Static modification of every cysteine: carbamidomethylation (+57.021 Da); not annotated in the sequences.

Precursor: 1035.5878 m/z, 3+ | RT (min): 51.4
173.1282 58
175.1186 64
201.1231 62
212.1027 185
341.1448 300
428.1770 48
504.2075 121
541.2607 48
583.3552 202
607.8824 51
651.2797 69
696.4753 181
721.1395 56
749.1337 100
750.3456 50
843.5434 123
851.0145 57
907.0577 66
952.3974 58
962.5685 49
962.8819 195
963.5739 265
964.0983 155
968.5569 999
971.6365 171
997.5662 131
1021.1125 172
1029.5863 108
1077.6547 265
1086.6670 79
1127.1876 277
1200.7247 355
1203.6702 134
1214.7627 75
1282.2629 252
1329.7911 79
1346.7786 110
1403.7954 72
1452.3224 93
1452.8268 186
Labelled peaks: 968.5569 [y24+++]; 1200.7247 [y20++]; 341.1448 [internal PNE]; 1127.1876 [y19++]; 1077.6547 [y18++]; 1282.2629 [y21++]; 1452.8268 [y24++ iso1]; 212.1027 [internal PN]; 696.4753 [y6]; 1021.1125 [y17++]; 971.6365 [y8]; 997.5662 [y25+++]; 843.5434 [y7]; 504.2075 [internal PNEY]; 1346.7786 [y22++]; 1029.5863 [p-NH3+++]; 1452.3224 [y24++]; 1086.6670 [y9]; 1329.7911 [y11]; 1214.7627 [y10]; 1403.7954 [y23++]; 651.2797 [internal PNEYF]; 907.0577 [y15++]; 175.1186 [y1]; 201.1231 [b2]; 173.1282 [a2]; 607.8824 [y10++]; 750.3456 [internal PNEYFV]; 428.1770 [internal SPNE]; 541.2607 [b5]
Proposed sequence: LSPNEYFVLDIINKKDKDKFPVLVLR as its M+1 isotope
ID confidence: high, 90%
Other contenders: none found
Elemental formula: C146H235N35O39 | Bond coverage: 17 of 25 | Protein: Protocadherin alpha-10 (PCDHA10, Q9Y5I2) | Residues: 171-196 | Organism: Homo sapiens | Measured neutral mass: 3103.742 Da (M+1 peak) | Order not fixed by the main ion series: D10-I11, I12-K15, P21-L25

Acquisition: Source species: Homo sapiens. For digestion, trypsin was used. Dissociation method: HCD.